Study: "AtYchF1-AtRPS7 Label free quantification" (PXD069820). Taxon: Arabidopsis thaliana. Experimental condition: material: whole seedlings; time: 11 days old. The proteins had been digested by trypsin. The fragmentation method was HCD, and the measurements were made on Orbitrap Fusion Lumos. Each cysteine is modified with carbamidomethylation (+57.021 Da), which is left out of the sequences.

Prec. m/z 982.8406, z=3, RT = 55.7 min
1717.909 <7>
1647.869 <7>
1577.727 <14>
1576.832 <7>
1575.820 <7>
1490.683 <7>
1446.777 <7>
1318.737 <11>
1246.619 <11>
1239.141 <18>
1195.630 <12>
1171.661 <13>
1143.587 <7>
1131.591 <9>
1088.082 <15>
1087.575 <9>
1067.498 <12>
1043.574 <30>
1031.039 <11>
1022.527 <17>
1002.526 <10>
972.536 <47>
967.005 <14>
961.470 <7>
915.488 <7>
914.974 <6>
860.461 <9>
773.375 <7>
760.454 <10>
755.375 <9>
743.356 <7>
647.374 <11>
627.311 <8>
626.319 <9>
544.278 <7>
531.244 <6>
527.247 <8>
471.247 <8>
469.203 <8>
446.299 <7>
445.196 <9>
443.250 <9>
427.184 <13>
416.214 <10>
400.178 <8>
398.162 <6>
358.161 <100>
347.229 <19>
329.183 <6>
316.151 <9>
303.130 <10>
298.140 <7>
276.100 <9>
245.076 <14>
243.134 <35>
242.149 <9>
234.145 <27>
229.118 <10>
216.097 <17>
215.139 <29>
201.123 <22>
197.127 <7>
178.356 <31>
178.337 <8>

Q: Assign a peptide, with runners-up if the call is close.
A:
1. IEDLSSQIQSQAAEQFKAPDLSNVISK (prob. 99%)

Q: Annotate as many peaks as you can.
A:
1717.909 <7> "y_16"
1647.869 <7> "n/a"
1577.727 <14> "n/a"
1576.832 <7> "y_14 isotope"
1575.820 <7> "y_14"
1490.683 <7> "n/a"
1446.777 <7> "n/a"
1318.737 <11> "y_12"
1246.619 <11> "n/a"
1239.141 <18> "n/a"
1195.630 <12> "n/a"
1171.661 <13> "y_11"
1143.587 <7> "n/a"
1131.591 <9> "n/a"
1088.082 <15> "y_20²⁺ isotope"
1087.575 <9> "y_20²⁺"
1067.498 <12> "n/a"
1043.574 <30> "y_10"
1031.039 <11> "y_19²⁺"
1022.527 <17> "y_19-NH3²⁺"
1002.526 <10> "n/a"
972.536 <47> "y_9"
967.005 <14> "y_18²⁺"
961.470 <7> "n/a"
915.488 <7> "n/a"
914.974 <6> "y_17-NH3²⁺"
860.461 <9> "n/a"
773.375 <7> "b_7"
760.454 <10> "y_7"
755.375 <9> "n/a"
743.356 <7> "n/a"
647.374 <11> "y_6"
627.311 <8> "n/a"
626.319 <9> "internal PDLSNV"
544.278 <7> "n/a"
531.244 <6> "n/a"
527.247 <8> "internal PDLSN"
471.247 <8> "b_4"
469.203 <8> "n/a"
446.299 <7> "y_4"
445.196 <9> "internal EDLS"
443.250 <9> "a_4"
427.184 <13> "n/a"
416.214 <10> "internal LSSQ"
400.178 <8> "n/a"
398.162 <6> "n/a"
358.161 <100> "b_3"
347.229 <19> "y_3"
329.183 <6> "internal SQI"
316.151 <9> "internal DLS"
303.130 <10> "internal SSQ"
298.140 <7> "internal DLS-H2O"
276.100 <9> "n/a"
245.076 <14> "internal ED"
243.134 <35> "b_2"
242.149 <9> "internal QI"
234.145 <27> "y_2"
229.118 <10> "internal DL"
216.097 <17> "internal SQ"
215.139 <29> "a_2"
201.123 <22> "internal LS"
197.127 <7> "n/a"
178.356 <31> "n/a"
178.337 <8> "n/a"

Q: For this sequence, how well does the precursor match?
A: The m/z calculates to 982.8400, so the error is +0.6 ppm.

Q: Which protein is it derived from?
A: Nascent polypeptide-associated complex subunit alpha-like protein 1 (At3g12390, Q9LHG9), residues 118 to 144 (not unique: other genes encoding it, 1).

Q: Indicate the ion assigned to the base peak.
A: The m/z 358.161 peak is b_3, meaning the first 3 residues (IED), charge 1+.

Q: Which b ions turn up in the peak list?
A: b2, b3, b4 and b7.